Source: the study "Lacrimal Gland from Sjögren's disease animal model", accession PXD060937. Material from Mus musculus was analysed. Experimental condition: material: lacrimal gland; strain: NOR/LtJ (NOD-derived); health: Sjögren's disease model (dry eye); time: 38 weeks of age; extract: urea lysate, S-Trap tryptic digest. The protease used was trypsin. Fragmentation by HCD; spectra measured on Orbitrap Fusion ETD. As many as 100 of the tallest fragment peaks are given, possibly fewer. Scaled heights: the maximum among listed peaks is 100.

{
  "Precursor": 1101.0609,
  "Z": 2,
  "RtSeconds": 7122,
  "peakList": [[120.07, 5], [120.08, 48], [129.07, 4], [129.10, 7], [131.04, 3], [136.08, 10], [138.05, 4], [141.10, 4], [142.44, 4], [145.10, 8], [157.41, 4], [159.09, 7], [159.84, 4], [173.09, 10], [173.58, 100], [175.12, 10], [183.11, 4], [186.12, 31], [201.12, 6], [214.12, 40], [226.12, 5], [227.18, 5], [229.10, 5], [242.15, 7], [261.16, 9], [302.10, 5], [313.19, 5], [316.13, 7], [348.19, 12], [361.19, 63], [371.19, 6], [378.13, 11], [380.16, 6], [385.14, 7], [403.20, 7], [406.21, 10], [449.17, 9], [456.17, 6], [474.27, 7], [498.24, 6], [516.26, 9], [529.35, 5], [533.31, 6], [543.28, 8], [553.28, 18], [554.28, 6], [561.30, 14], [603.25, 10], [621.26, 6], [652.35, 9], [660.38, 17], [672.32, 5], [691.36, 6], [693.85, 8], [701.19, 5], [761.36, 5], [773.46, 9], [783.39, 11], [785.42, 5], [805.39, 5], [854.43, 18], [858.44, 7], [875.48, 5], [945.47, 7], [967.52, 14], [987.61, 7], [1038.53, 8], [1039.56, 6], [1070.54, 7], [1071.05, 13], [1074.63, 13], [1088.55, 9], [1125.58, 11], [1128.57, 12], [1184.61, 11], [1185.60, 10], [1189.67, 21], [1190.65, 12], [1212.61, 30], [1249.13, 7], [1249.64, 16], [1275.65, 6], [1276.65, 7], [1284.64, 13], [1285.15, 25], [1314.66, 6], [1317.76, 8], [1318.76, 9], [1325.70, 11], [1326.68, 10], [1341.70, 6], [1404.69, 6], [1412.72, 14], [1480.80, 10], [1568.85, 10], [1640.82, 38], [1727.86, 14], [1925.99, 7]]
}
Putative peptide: NVFLSPMSISSALAMVFMGAK
How sure: 0.99
Monoisotopic mass: 2200.1094 Da; Neutral mass: 2200.107 Da; Order not fixed by the main ion series: N1-V2, P6-M7, M18-K21
Interpreted peaks: {"y4": 406.21, "y5": 553.28, "y6": 652.35, "y7": 783.39, "y8": 854.43, "y9": 967.52, "y10": 1038.53, "y11": 1125.58, "y12": 1212.61, "y13": 1325.70, "y14": 1412.72, "y16": 1640.82, "y17": 1727.86, "b2": 214.12, "b3": 361.19, "b4": 474.27, "b5": 561.30, "y1-H2O": 129.10, "y2-NH3": 201.12, "y11-H2O²⁺": 554.28, "a2": 186.12, "a5": 533.31, "int. SPM": 316.13, "int. FLS": 348.19, "Imm-F": 120.08}
Apparently also in the isolation window: TAFDDAIAELDTLNEDSYKDSTLIMQLLR (3+, m/z 1101.20): b2 173.09, y1 175.12, b6 621.26, y9 1074.63, y10 1189.67, y11 1317.76